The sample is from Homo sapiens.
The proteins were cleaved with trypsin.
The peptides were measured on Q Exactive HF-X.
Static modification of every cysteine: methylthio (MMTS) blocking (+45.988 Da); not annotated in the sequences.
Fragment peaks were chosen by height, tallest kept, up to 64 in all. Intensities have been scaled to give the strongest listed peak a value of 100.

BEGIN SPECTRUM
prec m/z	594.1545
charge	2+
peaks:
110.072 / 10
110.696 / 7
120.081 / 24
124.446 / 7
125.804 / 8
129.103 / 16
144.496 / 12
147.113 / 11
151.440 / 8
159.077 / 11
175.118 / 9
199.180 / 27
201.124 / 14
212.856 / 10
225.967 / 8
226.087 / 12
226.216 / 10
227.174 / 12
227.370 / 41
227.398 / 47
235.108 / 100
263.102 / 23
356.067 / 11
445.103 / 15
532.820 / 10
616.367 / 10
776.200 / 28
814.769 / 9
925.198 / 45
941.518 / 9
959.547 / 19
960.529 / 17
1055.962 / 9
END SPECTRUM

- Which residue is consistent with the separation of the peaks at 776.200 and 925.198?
  A gap of 148.998 fits cysteine (C) with methylthio (MMTS) blocking, residue mass 148.997.

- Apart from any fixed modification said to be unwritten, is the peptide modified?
  None to report.

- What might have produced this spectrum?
    DFCSEDCCK	98%

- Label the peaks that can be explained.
  147.113 = y1; 445.103 = y3; 776.200 = y6; 925.198 = y7; 263.102 = b2; 129.103 = y1-H2O; 235.108 = a2; 120.081 = immonium F

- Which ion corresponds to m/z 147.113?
  The ion y1 accounts for m/z 147.113: the last residue (K), charge 1+.